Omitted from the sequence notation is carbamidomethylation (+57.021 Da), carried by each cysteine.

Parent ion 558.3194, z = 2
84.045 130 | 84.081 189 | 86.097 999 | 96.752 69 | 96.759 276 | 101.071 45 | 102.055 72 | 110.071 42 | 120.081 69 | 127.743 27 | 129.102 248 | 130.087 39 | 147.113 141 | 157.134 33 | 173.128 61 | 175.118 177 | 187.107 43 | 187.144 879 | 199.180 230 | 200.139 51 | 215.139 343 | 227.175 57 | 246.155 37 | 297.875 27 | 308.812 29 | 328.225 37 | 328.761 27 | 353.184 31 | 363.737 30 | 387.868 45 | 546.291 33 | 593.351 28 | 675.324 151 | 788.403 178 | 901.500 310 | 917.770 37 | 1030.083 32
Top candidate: TILLEEIER
Assignment confidence: confident
Other possibilities: nothing close
PTMs: none; Explained intensity: 68%; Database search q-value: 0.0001
Peak assignments:
84.045 → Imm-E-H2O
86.097 → Imm-L/I
102.055 → Imm-E
175.118 → y1
187.144 → a2
199.180 → int(IL-CO)
215.139 → b2
227.175 → int(IL)
328.225 → b3
546.291 → y4
675.324 → y5
788.403 → y6
901.500 → y7

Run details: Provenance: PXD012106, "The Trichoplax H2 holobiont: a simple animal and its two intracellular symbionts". Material from Trichoplax sp. H2 was analysed. Recorded for this sample: material: whole animals. Cleavage enzyme: trypsin. MS/MS on Q Exactive, fragmentation by HCD.